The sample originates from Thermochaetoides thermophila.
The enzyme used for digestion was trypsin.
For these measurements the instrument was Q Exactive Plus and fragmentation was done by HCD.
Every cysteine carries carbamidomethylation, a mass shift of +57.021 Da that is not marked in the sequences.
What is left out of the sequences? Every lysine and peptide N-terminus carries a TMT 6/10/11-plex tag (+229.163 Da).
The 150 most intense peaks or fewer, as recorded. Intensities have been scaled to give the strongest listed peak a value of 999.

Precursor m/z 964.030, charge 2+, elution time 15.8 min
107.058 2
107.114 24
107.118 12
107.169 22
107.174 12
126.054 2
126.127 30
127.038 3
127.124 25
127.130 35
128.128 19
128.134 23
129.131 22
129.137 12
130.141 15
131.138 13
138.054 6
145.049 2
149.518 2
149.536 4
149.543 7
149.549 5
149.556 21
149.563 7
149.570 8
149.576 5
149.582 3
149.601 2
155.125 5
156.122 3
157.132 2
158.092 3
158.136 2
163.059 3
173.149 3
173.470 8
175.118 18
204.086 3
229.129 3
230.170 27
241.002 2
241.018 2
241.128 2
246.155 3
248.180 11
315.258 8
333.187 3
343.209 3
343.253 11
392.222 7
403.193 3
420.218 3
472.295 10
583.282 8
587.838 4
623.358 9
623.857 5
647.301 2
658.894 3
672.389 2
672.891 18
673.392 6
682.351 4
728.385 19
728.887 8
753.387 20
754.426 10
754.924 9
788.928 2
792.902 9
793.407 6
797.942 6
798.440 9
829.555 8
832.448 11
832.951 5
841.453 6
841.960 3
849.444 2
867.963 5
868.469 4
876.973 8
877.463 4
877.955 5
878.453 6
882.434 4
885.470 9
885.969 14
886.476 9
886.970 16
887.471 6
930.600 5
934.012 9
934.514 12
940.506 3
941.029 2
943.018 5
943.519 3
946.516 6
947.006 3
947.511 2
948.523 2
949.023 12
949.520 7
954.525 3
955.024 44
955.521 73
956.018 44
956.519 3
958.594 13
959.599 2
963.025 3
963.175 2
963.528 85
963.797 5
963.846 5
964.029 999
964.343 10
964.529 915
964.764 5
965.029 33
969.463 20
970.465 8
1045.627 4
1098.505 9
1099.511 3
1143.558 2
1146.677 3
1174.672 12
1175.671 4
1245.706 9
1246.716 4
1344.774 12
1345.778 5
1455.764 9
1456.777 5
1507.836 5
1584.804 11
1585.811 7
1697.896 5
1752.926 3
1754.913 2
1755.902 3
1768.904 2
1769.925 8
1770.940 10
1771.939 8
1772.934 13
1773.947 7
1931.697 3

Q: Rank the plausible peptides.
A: IEKESEAVYSSAR
How sure: 0.99

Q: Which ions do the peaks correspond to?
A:
- y1, 175.118
- y2, 246.155
- y3, 333.187
- y4, 420.218
- y5, 583.282
- y6, 682.351
- y7, 753.387
- y8, 882.434
- y9, 969.463
- y10, 1098.505
- y11, 1455.764
- y11 2+, 728.385
- y12, 1584.804
- y12 2+, 792.902
- b1, 343.253
- b2, 472.295
- b3, 829.555
- b4, 958.594
- b5, 1045.627
- b6, 1174.672
- b6 2+, 587.838
- b7, 1245.706
- b7 2+, 623.358
- b8, 1344.774
- b8 2+, 672.891
- b9, 1507.836
- b9 2+, 754.426
- b10 2+, 797.942
- b11 2+, 841.453
- b12, 1752.926
- b12 2+, 876.973
- y1-NH3, 158.092
- y2-NH3, 229.129
- y4-NH3, 403.193
- b10-H2O 2+, 788.928
- b11-H2O 2+, 832.448
- b12-H2O 2+, 867.963
- a1, 315.258
- a4, 930.600
- a6, 1146.677
- p-H2O 2+, 955.024
- p-NH3 2+, 955.521
- p 2+, 964.029
- cleaved tag, 230.170
- tag reporter, 126.127
- tag reporter, 127.124
- tag reporter, 127.130
- tag reporter, 128.128
- tag reporter, 128.134
- tag reporter, 129.131
- tag reporter, 129.137
- tag reporter, 130.141
- tag reporter, 131.138
- b7 2+ M+1, 623.857
- b8 2+ M+1, 673.392
- y11 2+ M+1, 728.887
- b9 2+ M+1, 754.924
- y12 2+ M+1, 793.407
- b10 2+ M+1, 798.440
- b11-H2O 2+ M+1, 832.951
- b11 2+ M+1, 841.960
- b12-H2O 2+ M+1, 868.469
- p-NH3 2+ M+1, 956.018
- p-NH3 2+ M+2, 956.519
- b4 M+1, 959.599
- p 2+ M+1, 964.529
- p 2+ M+2, 965.029
- y9 M+1, 970.465
- y10 M+1, 1099.511
- b6 M+1, 1175.671
- b7 M+1, 1246.716
- b8 M+1, 1345.778
- y11 M+1, 1456.777
- y12 M+1, 1585.811

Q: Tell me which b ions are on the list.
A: b1, b2, b3, b4, b5, b6, b7, b8, b9, b10, b11 and b12.

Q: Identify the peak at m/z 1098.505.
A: Assignment for m/z 1098.505: y10, i.e. the last 10 residues (ESEAVYSSAR), charge 1+.

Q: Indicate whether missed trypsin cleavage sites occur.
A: 1 left uncut: after K3.